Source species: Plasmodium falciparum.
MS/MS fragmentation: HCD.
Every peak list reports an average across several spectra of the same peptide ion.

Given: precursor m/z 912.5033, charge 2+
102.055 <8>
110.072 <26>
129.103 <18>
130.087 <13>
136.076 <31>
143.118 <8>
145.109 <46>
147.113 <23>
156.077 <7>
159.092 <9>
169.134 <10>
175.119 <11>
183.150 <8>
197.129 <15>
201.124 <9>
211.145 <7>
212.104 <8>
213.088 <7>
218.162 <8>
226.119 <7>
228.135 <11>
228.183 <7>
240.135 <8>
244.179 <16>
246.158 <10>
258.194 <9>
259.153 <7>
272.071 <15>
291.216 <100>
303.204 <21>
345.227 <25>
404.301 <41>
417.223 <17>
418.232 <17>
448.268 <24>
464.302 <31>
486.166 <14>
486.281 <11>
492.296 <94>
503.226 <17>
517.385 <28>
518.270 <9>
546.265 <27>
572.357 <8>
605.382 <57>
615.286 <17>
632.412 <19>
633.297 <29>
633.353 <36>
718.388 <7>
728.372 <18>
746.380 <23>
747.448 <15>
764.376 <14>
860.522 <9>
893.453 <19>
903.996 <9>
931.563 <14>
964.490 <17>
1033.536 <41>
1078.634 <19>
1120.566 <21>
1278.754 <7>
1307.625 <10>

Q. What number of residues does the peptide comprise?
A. A total of 14 residues.

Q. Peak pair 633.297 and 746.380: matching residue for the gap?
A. The observed gap, 113.083, agrees with the residue mass of leucine or isoleucine (L/I), 113.084.

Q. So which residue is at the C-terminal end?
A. Lysine, symbol K.

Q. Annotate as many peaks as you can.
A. 102.055 immonium E | 145.109 whole tag | 218.162 a1 | 246.158 b1 | 291.216 y1 | 404.301 y2 | 417.223 b3 | 517.385 y3 | 518.270 a4 | 546.265 b4 | 615.286 b5-H2O | 632.412 y4 | 633.297 b5 | 718.388 a6 | 728.372 b6-H2O | 746.380 b6 | 747.448 y5 | 860.522 y6 | 893.453 b7 | 903.996 parent-NH3^2 | 931.563 y7 | 964.490 b8 | 1078.634 y8 | 1278.754 y10 | 1307.625 b11

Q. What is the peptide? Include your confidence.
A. [iTRAQ4plex]-TGNESIFAIDDIIK[iTRAQ4plex]
Confidence in the match: 0.99

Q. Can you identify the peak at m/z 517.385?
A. The peak at m/z 517.385 is assigned to y3, which represents the last 3 residues (IIK), charge 1+.

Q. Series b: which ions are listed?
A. b1, b3, b4, b5, b6, b7, b8 and b11.

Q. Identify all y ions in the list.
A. y1, y2, y3, y4, y5, y6, y7, y8 and y10.